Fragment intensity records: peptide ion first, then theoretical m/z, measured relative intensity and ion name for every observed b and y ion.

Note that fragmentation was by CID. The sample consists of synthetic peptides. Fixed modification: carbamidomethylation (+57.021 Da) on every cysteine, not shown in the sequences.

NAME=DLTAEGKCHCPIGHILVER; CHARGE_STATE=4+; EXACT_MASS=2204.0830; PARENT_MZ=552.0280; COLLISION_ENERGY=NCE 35
Mass | Height | annotation
229.118 | 3 | b2
312.859 | 1 | y8+++
330.166 | 1 | b3
383.732 | 1 | y6++
403.230 | 4 | y3
444.240 | 1 | y11+++
497.583 | 2 | y12+++
506.729 | 2 | b9++
516.314 | 11 | y4
517.311 | 16 | y9++
526.238 | 7 | b14+++
530.246 | 5 | b5
540.282 | 2 | y13+++
559.289 | 4 | y14+++
563.933 | 4 | b15+++
587.267 | 4 | b6
597.327 | 4 | y10++
602.303 | 13 | y15+++
625.982 | 33 | y16+++
629.398 | 6 | y5
634.650 | 1 | b17+++
635.271 | 2 | b11++
659.665 | 100 | y17+++
665.856 | 2 | y11++
677.664 | 2 | b18+++
691.813 | 1 | b12++
697.359 | 2 | y18+++
720.324 | 1 | b13++
745.871 | 4 | y12++
788.853 | 12 | b14++
823.478 | 1 | y7
838.430 | 3 | y14++

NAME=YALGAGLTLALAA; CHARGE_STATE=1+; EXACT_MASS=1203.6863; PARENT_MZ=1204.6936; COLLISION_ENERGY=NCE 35
Mass | Height | annotation
533.272 | 2 | b6
559.345 | 1 | y6
646.356 | 3 | b7
672.429 | 2 | y7
729.451 | 6 | y8
747.404 | 3 | b8
800.488 | 6 | y9
857.509 | 3 | y10
860.488 | 10 | b9
931.525 | 38 | b10
970.593 | 6 | y11
1044.609 | 59 | b11
1115.646 | 100 | b12

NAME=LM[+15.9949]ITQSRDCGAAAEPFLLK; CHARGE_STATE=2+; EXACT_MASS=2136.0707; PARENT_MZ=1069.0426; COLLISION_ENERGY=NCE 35
Mass | Height | annotation
617.402 | 69 | y5
746.445 | 8 | y6
817.482 | 15 | y7
882.906 | 15 | b16++
888.519 | 15 | y8
938.983 | 8 | y17++
939.448 | 15 | b17++
961.477 | 23 | b8
995.990 | 23 | b18++
1016.578 | 15 | y10
1176.608 | 23 | y11
1249.566 | 8 | b11
1320.604 | 15 | b12
1391.641 | 23 | b13
1520.683 | 100 | b14
1877.888 | 8 | b17

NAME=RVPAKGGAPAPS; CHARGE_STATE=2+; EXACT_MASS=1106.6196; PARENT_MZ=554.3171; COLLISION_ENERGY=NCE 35
Mass | Height | annotation
203.103 | 62 | y2
256.177 | 24 | b2
274.140 | 3 | y3
353.230 | 3 | b3
369.224 | 2 | b8++
371.193 | 28 | y4
417.751 | 9 | b9++
424.267 | 21 | b4
442.230 | 8 | y5
453.269 | 100 | b10++
476.267 | 38 | y11++
501.796 | 30 | b11++
609.383 | 5 | b6
666.405 | 10 | b7
684.367 | 6 | y8
737.442 | 67 | b8
834.494 | 5 | b9
852.457 | 15 | y10
905.532 | 98 | b10
951.526 | 4 | y11

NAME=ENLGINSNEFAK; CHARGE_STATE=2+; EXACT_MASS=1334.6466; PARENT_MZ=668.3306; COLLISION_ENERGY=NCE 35
Mass | Height | annotation
218.150 | 2 | y2
244.093 | 4 | b2
357.177 | 4 | b3
365.218 | 6 | y3
414.198 | 2 | b4
494.261 | 4 | y4
527.282 | 10 | b5
546.788 | 18 | y10++
603.809 | 2 | y11++
608.304 | 8 | y5
641.325 | 7 | b6
695.336 | 23 | y6
809.379 | 100 | y7
922.463 | 13 | y8
971.443 | 2 | b9
979.484 | 43 | y9
1092.568 | 12 | y10
1118.511 | 1 | b10
1189.548 | 2 | b11

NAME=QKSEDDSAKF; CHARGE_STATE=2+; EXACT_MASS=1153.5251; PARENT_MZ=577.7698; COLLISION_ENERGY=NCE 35
Mass | Height | annotation
166.086 | 5 | y1
284.142 | 1 | y5++
294.181 | 29 | y2
344.193 | 10 | b3
352.148 | 1 | b6++
365.218 | 42 | y3
406.177 | 3 | y7++
431.183 | 4 | b8++
452.250 | 46 | y4
473.235 | 13 | b4
495.230 | 42 | b9++
513.741 | 8 | y9++
567.277 | 20 | y5
588.262 | 18 | b5
682.304 | 19 | y6
703.289 | 64 | b6
790.321 | 51 | b7
811.347 | 80 | y7
861.358 | 100 | b8
989.453 | 11 | b9

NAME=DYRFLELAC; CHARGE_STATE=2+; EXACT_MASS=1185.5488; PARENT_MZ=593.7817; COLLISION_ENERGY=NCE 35
Mass | Height | annotation
179.048 | 30 | y1
250.086 | 28 | y2
279.098 | 1 | b2
348.179 | 3 | b5++
363.170 | 19 | y3
412.701 | 1 | b6++
435.199 | 10 | b3
469.243 | 5 | b7++
492.212 | 26 | y4
504.761 | 29 | b8++
536.268 | 3 | y8++
582.267 | 4 | b4
605.296 | 2 | y5
695.351 | 25 | b5
752.365 | 9 | y6
824.394 | 41 | b6
908.466 | 4 | y7
937.478 | 66 | b7
1008.515 | 100 | b8